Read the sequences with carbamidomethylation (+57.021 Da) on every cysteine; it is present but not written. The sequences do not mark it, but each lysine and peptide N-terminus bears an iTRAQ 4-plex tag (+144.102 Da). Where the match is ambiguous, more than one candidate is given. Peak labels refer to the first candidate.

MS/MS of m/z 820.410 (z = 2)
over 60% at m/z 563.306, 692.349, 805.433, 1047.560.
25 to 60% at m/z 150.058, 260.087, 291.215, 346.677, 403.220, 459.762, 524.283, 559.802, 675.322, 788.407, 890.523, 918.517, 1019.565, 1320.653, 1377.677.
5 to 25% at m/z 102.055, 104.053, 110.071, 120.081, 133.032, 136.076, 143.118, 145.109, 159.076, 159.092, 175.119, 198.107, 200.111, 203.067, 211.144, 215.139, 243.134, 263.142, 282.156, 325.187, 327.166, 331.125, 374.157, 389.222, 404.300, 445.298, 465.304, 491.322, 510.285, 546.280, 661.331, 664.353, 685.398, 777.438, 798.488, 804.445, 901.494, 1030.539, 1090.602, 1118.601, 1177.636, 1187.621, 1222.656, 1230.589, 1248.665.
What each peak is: imm(E) at 102.06, imm(M) at 104.05, imm(F) at 120.08, intact tag at 145.11, y(1)+ at 150.06, int AS at 159.08, int SD at 203.07, int EI-CO at 215.14, int EI at 243.13, int SDG at 260.09, y(2)+ at 263.14, int ASDG at 331.13, b(6)++ at 459.76, b(7)++ at 524.28, b(3)-NH3+ at 546.28, b(8)++ at 559.80, b(3)+ at 563.31, a(4)+ at 664.35, b(4)-NH3+ at 675.32, b(4)+ at 692.35, a(5)+ at 777.44, b(5)-NH3+ at 788.41, b(5)+ at 805.43, a(6)+ at 890.52, b(6)-NH3+ at 901.49, b(6)+ at 918.52, a(7)+ at 1019.57, b(7)-NH3+ at 1030.54, b(7)+ at 1047.56, a(8)+ at 1090.60, b(8)+ at 1118.60, b(9)-H2O+ at 1187.62, b(10)+ at 1320.65, b(11)+ at 1377.68
Peptide call: RFDEILEASDGIM (prob. 0.99)
Mods: only the fixed ones; Molecular formula: C68[13C]3H114N17[15N]O24S; Calculated mass: 1638.8045 Da; Matched intensity: 69%; Bond coverage: 9 of 12; Order not shown by the fragments: R1-D3, S9-D10

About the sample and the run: In terms of species, the sample is from Mus musculus. Recorded for this sample: material: sperm; itraq mix: Cmtm4 knockout and wild type. The protease here was trypsin. Acquired on Q Exactive.